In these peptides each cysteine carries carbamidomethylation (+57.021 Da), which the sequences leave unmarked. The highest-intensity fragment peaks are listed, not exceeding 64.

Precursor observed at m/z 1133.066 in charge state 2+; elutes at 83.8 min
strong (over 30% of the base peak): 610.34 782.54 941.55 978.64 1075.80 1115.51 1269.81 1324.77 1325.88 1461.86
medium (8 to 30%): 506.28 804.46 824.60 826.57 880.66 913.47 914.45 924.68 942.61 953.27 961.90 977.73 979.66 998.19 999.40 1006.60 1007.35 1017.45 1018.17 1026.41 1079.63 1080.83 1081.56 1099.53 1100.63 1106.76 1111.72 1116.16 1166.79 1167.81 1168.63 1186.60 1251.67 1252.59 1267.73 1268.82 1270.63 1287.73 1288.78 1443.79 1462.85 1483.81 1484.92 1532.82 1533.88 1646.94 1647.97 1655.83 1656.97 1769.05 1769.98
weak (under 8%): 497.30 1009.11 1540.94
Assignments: 497.30 is y4, 610.34 is y5, 782.54 is y7, 978.64 is y9, 1079.63 is y10, 1166.79 is y11, 1267.73 is y12, 1324.77 is y13, 1461.86 is y14, 1532.82 is y15, 1646.94 is y16, 880.66 is y17++, 1075.80 is y20++, 506.28 is b4, 804.46 is b7, 941.55 is b8, 1099.53 is b10, 1186.60 is b11, 1287.73 is b12, 1483.81 is b14, 1540.94 is b15, 1655.83 is b16, 1769.05 is b17, 1006.60 is b19++, 1443.79 is y14-H2O, 1081.56 is b10-H2O, 913.47 is a8, 942.61 is b8 isotope, 979.66 is y9 isotope, 1100.63 is b10 isotope, 1167.81 is y11 isotope, 1268.82 is y12 isotope, 1288.78 is b12 isotope, 1325.88 is y13 isotope, 1462.85 is y14 isotope, 1484.92 is b14 isotope, 1533.88 is y15 isotope, 1647.97 is y16 isotope, 1656.97 is b16 isotope, 1769.98 is b17 isotope
Hits:
1) DVQYLNAHGTSTPVGDLNEVK(+8) (firm, 99%)
Chemical formula: C91[13C]6H153N25[15N]2O35
Precursor neutral mass: 2264.117 Da
Order not shown by the fragments: V2-Y4, P13-V14, N18-E19, V20-K21

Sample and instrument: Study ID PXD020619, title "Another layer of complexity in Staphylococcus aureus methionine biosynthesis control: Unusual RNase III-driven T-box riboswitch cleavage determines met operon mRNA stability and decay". Sample source (organism): Staphylococcus aureus subsp. aureus str. Newman. The digestion used trypsin. Fragmentation type: CID. Fragment masses are of low resolution, good to about 0.5 m/z.